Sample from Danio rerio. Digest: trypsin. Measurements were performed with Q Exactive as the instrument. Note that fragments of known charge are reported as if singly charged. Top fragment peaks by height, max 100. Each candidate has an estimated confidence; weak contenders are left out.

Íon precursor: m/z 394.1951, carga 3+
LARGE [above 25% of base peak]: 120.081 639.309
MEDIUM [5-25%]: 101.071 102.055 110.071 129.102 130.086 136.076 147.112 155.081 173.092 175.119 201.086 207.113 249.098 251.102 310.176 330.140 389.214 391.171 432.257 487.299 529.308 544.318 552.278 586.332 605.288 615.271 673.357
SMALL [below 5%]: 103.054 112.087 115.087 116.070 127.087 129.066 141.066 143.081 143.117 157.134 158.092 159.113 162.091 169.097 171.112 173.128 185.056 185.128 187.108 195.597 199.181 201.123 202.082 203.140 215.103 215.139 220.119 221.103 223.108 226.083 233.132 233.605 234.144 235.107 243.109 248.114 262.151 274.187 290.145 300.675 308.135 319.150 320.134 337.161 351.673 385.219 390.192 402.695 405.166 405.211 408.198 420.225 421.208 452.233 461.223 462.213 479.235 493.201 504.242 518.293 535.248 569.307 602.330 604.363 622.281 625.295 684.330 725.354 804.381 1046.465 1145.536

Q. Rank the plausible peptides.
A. QHAAAPTDDRV 0.99

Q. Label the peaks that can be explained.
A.
* 391.171 = b4-NH3
* 389.214 = y3
* 249.098 = b2-NH3
* 101.071 = a1
* 110.071 = imm(H)
* 605.288 = y5
* 320.134 = b3-NH3
* 390.192 = b4-H2O
* 504.242 = y4
* 274.187 = y2
* 684.330 = y6-H2O
* 479.235 = b5
* 461.223 = b5-H2O
* 248.114 = b2-H2O
* 462.213 = b5-NH3
* 319.150 = b3-H2O
* 351.673 = y6^2
* 408.198 = b4
* 112.087 = imm(R-NH3)
* 337.161 = b3
* 1046.465 = b10-NH3
* 195.597 = b4-H2O^2

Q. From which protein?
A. Proteolipid protein 2 (plp2b, B0S6H4), residues 143 to 153.